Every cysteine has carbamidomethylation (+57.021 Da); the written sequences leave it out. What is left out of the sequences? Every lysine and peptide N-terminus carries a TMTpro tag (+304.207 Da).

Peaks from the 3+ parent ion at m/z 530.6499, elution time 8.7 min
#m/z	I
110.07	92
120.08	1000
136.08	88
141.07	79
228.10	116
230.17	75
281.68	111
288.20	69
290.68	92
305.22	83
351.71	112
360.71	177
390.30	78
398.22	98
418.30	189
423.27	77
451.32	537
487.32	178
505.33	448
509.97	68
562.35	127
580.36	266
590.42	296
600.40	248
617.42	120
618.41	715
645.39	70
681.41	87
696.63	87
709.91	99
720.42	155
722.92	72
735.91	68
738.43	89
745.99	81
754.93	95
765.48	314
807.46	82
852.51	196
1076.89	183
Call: ISIFSGTEK
Probability: 99%
Error: -2.7 ppm
Intensity explained: 76%
Bonds covered: 8 of 8
From protein: Serine/threonine-protein kinase PAK 2 (PAK2, Q13177)
Organism: Homo sapiens
Ion assignments: y1 451.32; y2 580.36; y2^2 290.68; y3 681.41; y4 738.43; b1 418.30; b2 505.33; b3 618.41; b4 765.48; b5 852.51; y2-H2O 562.35; y2-H2O^2 281.68; y4-H2O 720.42; y4-H2O^2 360.71; y5-H2O 807.46; b2-H2O 487.32; b3-H2O 600.40; a1 390.30; a3 590.42; F immonium 120.08; whole tag 305.22

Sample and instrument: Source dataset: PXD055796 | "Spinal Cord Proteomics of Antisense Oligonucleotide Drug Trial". The sample was obtained from Homo sapiens. Conditions of this sample: run type: fraction series; material: spinal cord tissue; extract: high-pH reversed-phase peptide fraction; fraction: 23. Proteins were subjected to digestion with trypsin. The fragmentation method was HCD, and the measurements were made on Orbitrap Astral.